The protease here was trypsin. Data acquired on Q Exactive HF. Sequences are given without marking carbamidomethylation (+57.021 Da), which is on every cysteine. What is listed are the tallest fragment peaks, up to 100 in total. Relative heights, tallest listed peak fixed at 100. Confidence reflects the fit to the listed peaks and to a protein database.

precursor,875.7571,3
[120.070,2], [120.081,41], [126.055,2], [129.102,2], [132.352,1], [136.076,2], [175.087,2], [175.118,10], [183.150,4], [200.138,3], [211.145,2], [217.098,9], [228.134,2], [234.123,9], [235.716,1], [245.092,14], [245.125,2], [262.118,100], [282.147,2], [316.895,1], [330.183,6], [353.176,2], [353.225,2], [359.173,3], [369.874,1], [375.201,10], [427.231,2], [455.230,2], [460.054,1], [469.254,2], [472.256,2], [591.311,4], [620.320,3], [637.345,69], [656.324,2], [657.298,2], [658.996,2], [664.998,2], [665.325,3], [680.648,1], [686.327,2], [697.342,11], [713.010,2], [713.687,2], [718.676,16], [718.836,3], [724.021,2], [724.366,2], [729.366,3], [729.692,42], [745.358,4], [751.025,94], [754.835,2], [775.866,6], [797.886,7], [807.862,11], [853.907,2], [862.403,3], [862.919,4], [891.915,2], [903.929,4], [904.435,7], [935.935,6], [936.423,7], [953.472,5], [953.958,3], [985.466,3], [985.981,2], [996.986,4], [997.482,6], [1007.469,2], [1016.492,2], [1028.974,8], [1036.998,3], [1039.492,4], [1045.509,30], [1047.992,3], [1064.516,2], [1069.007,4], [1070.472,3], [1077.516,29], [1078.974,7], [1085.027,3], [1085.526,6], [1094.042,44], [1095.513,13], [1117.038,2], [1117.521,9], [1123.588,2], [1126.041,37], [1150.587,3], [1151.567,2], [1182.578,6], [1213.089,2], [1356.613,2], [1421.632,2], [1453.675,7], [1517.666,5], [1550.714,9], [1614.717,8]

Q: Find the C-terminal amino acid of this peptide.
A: That is arginine (R).

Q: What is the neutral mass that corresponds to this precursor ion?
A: 2624.249 Da, obtained as 3 × (m/z − 1.00728).

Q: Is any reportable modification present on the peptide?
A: Yes, oxidation on M8.

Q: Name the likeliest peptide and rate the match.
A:
1. FNLPPSVM(ox)EHFETATRDPAFFR (confidence 0.99)

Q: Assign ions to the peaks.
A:
175.118 → y1 +R
469.254 → y3 +FF
637.345 → y5 +PA
591.311 → y10++
729.366 → y12++ +FE
797.886 → y13++ +H
862.403 → y14++ +E
935.935 → y15++ +M(ox)
985.466 → y16++ +V
1028.974 → y17++ +S
1077.516 → y18++ +P
1126.041 → y19++ +P
751.025 → y19+++
1182.578 → y20++ +L
262.118 → b2 +FN
375.201 → b3 +L
472.256 → b4 +P
620.320 → y5-NH3
853.907 → y14-NH3++
903.929 → y15-CH4SO++
953.472 → y16-CH4SO++
996.986 → y17-CH4SO++
1045.509 → y18-CH4SO++
1069.007 → y18-NH3++
1094.042 → y19-CH4SO++
1117.038 → y19-H2O++
1117.521 → y19-NH3++
245.092 → b2-NH3
455.230 → b4-NH3
234.123 → a2
183.150 → int(LP-CO)
200.138 → int(NL-CO)
211.145 → int(LP)
228.134 → int(NL)
282.147 → int(PPS)
120.081 → imm. F
904.435 → y15-CH4SO++ isotope
997.482 → y17-CH4SO++ isotope